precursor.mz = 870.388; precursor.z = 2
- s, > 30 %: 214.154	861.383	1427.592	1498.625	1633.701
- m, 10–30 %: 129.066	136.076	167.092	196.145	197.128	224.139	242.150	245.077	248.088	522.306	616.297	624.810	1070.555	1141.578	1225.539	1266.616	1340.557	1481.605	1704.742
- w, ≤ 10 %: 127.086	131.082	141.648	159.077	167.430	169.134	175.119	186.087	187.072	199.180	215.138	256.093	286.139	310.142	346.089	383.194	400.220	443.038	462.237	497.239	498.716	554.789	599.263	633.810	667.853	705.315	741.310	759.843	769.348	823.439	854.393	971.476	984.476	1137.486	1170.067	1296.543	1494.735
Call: QIASDTLDRYEEDNA
Chance of being right: 0.90
Other possibilities: nothing close
Modified residues: none
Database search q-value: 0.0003
Residues the ladder does not order: Q1-I2, L7-A15
Annotation:
1498.625 y13
214.154 a2
861.383 p-H2O++
1427.592 y12
1633.701 b14-NH3
197.128 int TL-H2O
1225.539 y10
224.139 b2-H2O
242.150 b2
616.297 b6
1481.605 y13-NH3
1340.557 y11
136.076 imm. Y
245.077 int ED
187.072 y2-NH3
759.843 b13-H2O++
599.263 b6-NH3
741.310 y13-NH3++
383.194 b4-NH3
215.138 int TL
159.077 int AS
186.087 y2-H2O
131.082 int AS-CO
497.239 b5-H2O
400.220 b4

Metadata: Sample species: Pseudomonas aeruginosa BWHPSA046. Sample conditions: strain: PAO1; material: total cell lysate; extract: streptavidin enrichment of desthiobiotin-clicked proteins. The proteins underwent trypsin digestion. Instrument = Q Exactive Plus. Where isotope peaks gave a fragment's charge, it was converted to its singly charged m/z.